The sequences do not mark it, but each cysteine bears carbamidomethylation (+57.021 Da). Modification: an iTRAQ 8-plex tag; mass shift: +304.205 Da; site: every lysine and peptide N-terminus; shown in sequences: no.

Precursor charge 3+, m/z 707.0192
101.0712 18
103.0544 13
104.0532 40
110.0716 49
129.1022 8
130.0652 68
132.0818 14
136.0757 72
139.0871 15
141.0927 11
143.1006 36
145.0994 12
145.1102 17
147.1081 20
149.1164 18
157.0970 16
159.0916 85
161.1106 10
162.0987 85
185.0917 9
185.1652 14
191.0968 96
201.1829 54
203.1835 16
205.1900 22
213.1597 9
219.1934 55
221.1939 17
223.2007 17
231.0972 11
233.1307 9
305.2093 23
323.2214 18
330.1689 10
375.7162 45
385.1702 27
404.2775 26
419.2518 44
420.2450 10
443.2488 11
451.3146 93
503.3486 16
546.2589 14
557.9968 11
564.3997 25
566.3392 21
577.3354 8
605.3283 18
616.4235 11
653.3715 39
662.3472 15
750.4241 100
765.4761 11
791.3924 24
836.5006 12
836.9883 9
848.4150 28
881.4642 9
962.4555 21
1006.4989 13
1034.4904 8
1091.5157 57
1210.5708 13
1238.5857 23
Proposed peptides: {"NWGEGWGFMPSDK": 0.99}
Mods: only the fixed ones; Formula: C83[13C]14H139N23[15N]2O26S; Theoretical neutral mass: 2118.0454 Da; Backbone bonds with an ion: 12 of 12; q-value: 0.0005; Observed mass: 2118.036 Da
Peak assignments:
101.0712 18 [?]
103.0544 13 [?]
104.0532 40 [imm(M)]
110.0716 49 [?]
129.1022 8 [?]
130.0652 68 [?]
132.0818 14 [?]
136.0757 72 [?]
139.0871 15 [?]
141.0927 11 [?]
143.1006 36 [?]
145.0994 12 [?]
145.1102 17 [?]
147.1081 20 [?]
149.1164 18 [?]
157.0970 16 [?]
159.0916 85 [imm(W)]
161.1106 10 [?]
162.0987 85 [?]
185.0917 9 [?]
185.1652 14 [?]
191.0968 96 [?]
201.1829 54 [?]
203.1835 16 [?]
205.1900 22 [?]
213.1597 9 [?]
219.1934 55 [?]
221.1939 17 [?]
223.2007 17 [?]
231.0972 11 [?]
233.1307 9 [?]
305.2093 23 [tag ion]
323.2214 18 [?]
330.1689 10 [?]
375.7162 45 [y4²⁺]
385.1702 27 [?]
404.2775 26 [?]
419.2518 44 [b1]
420.2450 10 [?]
443.2488 11 [?]
451.3146 93 [y1]
503.3486 16 [?]
546.2589 14 [?]
557.9968 11 [?]
564.3997 25 [?]
566.3392 21 [y2]
577.3354 8 [a2]
605.3283 18 [b2]
616.4235 11 [?]
653.3715 39 [y3]
662.3472 15 [b3]
750.4241 100 [y4]
765.4761 11 [?]
791.3924 24 [b4]
836.5006 12 [?]
836.9883 9 [?]
848.4150 28 [b5]
881.4642 9 [y5]
962.4555 21 [?]
1006.4989 13 [a6]
1034.4904 8 [b6]
1091.5157 57 [b7]
1210.5708 13 [?]
1238.5857 23 [b8]

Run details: Proteins were digested with trypsin. MS used: Q Exactive.